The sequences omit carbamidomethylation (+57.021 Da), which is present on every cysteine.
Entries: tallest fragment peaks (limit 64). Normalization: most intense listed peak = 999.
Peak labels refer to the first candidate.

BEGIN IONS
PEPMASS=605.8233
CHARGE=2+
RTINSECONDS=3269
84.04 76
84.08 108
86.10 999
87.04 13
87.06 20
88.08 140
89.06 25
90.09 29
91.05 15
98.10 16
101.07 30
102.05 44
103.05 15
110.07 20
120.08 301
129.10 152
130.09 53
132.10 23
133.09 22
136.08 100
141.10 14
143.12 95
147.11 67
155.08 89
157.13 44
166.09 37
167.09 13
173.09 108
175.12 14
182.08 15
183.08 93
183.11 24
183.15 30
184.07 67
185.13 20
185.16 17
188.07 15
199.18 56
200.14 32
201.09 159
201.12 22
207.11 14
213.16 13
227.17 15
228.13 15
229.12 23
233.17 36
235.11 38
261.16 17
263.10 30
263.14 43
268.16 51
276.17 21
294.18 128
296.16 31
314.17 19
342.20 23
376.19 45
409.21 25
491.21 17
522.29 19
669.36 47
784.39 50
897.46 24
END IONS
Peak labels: immonium E-H2O = 84.04; immonium K-NH3 = 84.08; immonium L/I = 86.10; a1+ = 102.05; immonium F = 120.08; y1-H2O+ = 129.10; y1-NH3+ = 130.09; y1+ = 147.11; internal AI-CO = 157.13; a2+ = 173.09; b2-H2O+ = 183.08; internal AI = 185.13; internal IL-CO = 199.18; b2+ = 201.09; internal LD-CO = 201.12; internal IL = 227.17; internal LD = 229.12; internal FL-CO = 233.17; internal DF-CO = 235.11; internal FL = 261.16; internal DF = 263.10; y2-H2O+ = 276.17; y2+ = 294.18; b3-H2O+ = 296.16; b3+ = 314.17; internal ILD = 342.20; internal LDF = 376.19; y3+ = 409.21; internal DFLD = 491.21; y4+ = 522.29; y5+ = 669.36; y6+ = 784.39; y7+ = 897.46
Best candidate: EAILDFLDFK, probability 99%
Modified residues: none | Calculated monoisotopic mass: 1209.6281 Da | Error: +3.2 ppm | Backbone bonds with an ion: 8 of 9 | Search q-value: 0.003 | Observed mass: 1209.632 Da | Cleavage: one end was not made by the enzyme | Order not fixed by the main ion series: E1-A2

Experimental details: Proteolysis was carried out with trypsin. The method of fragmentation was HCD.